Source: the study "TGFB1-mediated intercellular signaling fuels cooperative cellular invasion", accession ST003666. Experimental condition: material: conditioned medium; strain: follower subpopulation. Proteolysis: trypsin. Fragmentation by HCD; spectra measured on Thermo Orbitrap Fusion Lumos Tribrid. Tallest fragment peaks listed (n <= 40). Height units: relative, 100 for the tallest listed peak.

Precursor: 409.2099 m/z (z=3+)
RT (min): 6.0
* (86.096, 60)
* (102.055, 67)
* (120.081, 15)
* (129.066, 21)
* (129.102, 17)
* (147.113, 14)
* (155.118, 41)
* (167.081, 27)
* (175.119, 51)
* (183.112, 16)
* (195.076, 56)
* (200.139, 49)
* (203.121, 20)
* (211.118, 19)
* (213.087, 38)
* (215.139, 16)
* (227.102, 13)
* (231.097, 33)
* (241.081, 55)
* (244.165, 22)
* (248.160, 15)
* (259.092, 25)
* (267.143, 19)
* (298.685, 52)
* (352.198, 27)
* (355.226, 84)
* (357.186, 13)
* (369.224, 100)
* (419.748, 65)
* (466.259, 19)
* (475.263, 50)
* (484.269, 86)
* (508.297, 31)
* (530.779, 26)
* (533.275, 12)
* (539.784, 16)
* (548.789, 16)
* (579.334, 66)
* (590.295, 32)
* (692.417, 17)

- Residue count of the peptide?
  Its length is 10 residues.

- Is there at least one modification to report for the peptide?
  No, none to report.

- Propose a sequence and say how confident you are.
  EEEELARPPR
Confidence: 99%
Lower-ranked matches: none in contention

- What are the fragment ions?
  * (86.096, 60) immonium L/I
* (102.055, 67) a1
* (120.081, 15) unassigned
* (129.066, 21) unassigned
* (129.102, 17) unassigned
* (147.113, 14) unassigned
* (155.118, 41) unassigned
* (167.081, 27) unassigned
* (175.119, 51) y1
* (183.112, 16) unassigned
* (195.076, 56) unassigned
* (200.139, 49) unassigned
* (203.121, 20) unassigned
* (211.118, 19) unassigned
* (213.087, 38) unassigned
* (215.139, 16) unassigned
* (227.102, 13) unassigned
* (231.097, 33) a2
* (241.081, 55) b2-H2O
* (244.165, 22) unassigned
* (248.160, 15) unassigned
* (259.092, 25) b2
* (267.143, 19) unassigned
* (298.685, 52) y5++
* (352.198, 27) y3-NH3
* (355.226, 84) y6++
* (357.186, 13) unassigned
* (369.224, 100) y3
* (419.748, 65) y7++
* (466.259, 19) unassigned
* (475.263, 50) y8-H2O++
* (484.269, 86) y8++
* (508.297, 31) y4-NH3
* (530.779, 26) unassigned
* (533.275, 12) unassigned
* (539.784, 16) y9-H2O++
* (548.789, 16) y9++
* (579.334, 66) y5-NH3
* (590.295, 32) unassigned
* (692.417, 17) y6-NH3